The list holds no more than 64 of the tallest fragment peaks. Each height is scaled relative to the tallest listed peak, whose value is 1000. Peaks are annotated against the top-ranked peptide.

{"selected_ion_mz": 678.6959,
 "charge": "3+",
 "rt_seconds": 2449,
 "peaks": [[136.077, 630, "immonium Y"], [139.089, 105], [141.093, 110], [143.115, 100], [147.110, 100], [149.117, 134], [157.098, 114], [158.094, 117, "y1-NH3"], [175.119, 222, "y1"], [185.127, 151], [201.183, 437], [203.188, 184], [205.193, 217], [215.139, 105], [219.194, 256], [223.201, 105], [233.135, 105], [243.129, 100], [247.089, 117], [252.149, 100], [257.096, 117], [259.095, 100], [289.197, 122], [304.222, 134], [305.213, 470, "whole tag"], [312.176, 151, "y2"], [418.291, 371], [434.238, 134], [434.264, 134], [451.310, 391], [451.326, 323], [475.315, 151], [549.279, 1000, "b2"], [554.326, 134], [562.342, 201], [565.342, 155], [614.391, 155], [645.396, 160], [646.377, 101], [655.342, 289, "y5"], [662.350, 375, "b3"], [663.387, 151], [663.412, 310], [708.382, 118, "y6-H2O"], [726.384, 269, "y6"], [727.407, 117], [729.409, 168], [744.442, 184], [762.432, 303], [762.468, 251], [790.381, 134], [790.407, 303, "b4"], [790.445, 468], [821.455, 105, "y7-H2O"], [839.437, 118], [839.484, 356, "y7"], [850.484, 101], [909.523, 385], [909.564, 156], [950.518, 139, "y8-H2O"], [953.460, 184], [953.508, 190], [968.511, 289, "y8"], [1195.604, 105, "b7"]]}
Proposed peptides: {"(itraq8)-EDIQYLELATLEHR": "99%"}
Elemental formula: C83[13C]7H144N23[15N]O29
Calculated monoisotopic mass: 2033.0736 Da
Intensity explained: 36%
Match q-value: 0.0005
Neutral mass: 2033.066 Da

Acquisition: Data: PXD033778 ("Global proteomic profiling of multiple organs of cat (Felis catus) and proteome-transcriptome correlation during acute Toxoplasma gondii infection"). Sample organism: Felis catus. Recorded for this sample: time: 7 days post-infection. The protease here was trypsin. For these measurements the instrument was TripleTOF 5600.